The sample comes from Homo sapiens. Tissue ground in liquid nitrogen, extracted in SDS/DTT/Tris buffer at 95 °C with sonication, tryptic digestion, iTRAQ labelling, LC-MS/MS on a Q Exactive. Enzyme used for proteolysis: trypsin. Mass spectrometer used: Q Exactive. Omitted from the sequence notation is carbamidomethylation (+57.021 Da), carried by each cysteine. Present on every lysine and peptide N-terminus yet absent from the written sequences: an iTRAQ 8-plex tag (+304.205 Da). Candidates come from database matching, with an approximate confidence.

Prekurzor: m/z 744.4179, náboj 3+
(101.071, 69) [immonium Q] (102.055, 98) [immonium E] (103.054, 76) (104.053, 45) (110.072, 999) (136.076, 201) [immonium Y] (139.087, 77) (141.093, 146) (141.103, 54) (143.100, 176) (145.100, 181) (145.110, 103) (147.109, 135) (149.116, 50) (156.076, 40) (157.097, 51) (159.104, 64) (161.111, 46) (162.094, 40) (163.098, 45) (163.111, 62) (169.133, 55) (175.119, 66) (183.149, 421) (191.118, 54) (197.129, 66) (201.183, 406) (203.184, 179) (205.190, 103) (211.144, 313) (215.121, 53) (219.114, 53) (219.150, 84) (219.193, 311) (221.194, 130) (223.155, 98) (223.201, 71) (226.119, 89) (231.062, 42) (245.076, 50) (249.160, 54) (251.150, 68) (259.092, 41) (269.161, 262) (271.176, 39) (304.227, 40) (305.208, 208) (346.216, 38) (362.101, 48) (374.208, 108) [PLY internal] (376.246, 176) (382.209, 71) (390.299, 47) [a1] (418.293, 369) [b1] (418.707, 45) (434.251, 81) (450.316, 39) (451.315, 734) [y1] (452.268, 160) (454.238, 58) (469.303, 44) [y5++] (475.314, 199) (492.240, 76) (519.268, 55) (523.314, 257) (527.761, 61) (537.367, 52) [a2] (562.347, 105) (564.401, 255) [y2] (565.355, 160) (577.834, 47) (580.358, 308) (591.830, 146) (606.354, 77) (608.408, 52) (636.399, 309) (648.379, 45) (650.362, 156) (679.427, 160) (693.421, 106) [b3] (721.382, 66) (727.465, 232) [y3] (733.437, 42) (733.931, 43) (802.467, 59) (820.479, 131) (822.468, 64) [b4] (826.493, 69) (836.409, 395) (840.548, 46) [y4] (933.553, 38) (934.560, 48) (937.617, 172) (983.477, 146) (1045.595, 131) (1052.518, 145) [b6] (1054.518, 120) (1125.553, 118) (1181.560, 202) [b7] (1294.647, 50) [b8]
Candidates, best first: {"LFQEDDEIPLYLK": "near certain, 99%"}
Modified residues: only the fixed ones | Chemical formula: C90[13C]14H163N21[15N]2O30 | Mass error: -1.2 ppm | Share of listed intensity explained: 22% | Bond coverage: 10 of 12 | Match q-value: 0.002 | Protein's organism: Homo sapiens | Measured neutral mass: 2230.232 Da